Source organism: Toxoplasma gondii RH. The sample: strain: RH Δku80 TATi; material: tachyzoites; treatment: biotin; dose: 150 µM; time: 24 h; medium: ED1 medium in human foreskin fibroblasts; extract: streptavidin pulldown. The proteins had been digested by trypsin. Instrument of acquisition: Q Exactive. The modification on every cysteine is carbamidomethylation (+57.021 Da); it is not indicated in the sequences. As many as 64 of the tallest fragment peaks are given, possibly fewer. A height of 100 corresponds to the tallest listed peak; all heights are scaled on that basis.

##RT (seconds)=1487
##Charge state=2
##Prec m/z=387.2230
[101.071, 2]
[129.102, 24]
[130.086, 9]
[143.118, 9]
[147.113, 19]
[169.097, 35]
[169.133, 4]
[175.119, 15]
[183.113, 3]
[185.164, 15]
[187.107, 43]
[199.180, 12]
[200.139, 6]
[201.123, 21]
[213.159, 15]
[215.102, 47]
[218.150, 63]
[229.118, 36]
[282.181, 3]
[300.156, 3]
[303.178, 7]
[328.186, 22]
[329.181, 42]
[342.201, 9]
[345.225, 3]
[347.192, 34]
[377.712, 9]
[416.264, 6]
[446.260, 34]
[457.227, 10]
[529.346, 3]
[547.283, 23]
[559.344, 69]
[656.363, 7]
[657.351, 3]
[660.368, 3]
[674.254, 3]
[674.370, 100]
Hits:
1) VDLVEAK, very high, 99%
Molecular formula: C34H60N8O12
Precursor error: -2.1 ppm
Intensity explained: 81%
Backbone bonds with an ion: 6 of 6
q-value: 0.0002
Protein: Lysophospholipase, putative (BN1205_033790, B9QG70)
Position in protein: 771-777
Observed mass: 772.431 Da
Residues whose order the peaks leave open: none
Assigned peaks: y1 +K at 147.113; y2 +A at 218.150; y3 +E at 347.192; y4 +V at 446.260; y5 +L at 559.344; y6 +D at 674.370; b2 +VD at 215.102; b3 +L at 328.186; y1-18 at 129.102; y1-17 at 130.086; y2-18 at 200.139; y2-17 at 201.123; y3-18 at 329.181; y6-18 at 656.363; a2 at 187.107; int(LV-28) at 185.164; int(LV) at 213.159; int(DL) at 229.118; int(VEA) at 300.156; int(LVE) at 342.201; int(DLVE) at 457.227